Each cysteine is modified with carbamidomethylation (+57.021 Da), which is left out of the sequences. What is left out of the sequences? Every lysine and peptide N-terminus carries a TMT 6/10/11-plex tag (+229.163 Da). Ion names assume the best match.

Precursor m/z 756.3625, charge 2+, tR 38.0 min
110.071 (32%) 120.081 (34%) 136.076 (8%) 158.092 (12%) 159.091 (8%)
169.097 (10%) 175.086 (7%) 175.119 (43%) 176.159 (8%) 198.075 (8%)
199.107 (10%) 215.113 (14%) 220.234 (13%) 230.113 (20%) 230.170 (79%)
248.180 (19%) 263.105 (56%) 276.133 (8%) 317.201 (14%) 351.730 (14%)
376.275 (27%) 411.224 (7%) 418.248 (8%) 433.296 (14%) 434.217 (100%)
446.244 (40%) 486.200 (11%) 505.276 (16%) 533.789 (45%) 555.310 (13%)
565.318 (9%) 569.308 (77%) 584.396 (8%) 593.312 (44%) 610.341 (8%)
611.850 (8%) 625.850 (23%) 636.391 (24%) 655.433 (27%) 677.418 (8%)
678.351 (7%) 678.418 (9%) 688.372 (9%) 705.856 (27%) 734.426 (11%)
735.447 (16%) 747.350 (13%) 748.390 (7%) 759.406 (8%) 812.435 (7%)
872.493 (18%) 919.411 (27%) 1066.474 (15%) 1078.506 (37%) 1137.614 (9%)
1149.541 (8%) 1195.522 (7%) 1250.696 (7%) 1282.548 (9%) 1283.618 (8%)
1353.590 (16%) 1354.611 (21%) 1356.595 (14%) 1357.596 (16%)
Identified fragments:
m/z 120.08: imm. F
m/z 158.09: y1-NH3
m/z 175.12: y1
m/z 215.11: y2-NH3
m/z 230.17: tag ion
m/z 317.20: b1
m/z 418.25: a2
m/z 434.22: y4
m/z 446.24: b2
m/z 486.20: int. PCLD
m/z 565.32: a3
m/z 593.31: b3
m/z 747.35: parent-H2O 2+
m/z 919.41: y8
m/z 1066.47: y9
m/z 1078.51: b7
m/z 1149.54: b8
m/z 1195.52: y10
Suggested sequence: SEFPCLDAMGR (firm, 99%)
PTMs: only the fixed ones | Theoretical neutral mass: 1510.7111 Da | Explained intensity: 41% | Backbone bonds with an ion: 6 of 10 | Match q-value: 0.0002 | Residues whose order the peaks leave open: P4-D7, M9-G10

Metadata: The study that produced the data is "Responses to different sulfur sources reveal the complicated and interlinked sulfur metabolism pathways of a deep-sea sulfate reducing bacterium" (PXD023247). This sample is of Oceanidesulfovibrio marinus origin. The sample: run type: fraction series; strain: CS1; material: cells. Proteins were digested with trypsin. The spectra come from Q Exactive Plus, and fragmentation was by HCD.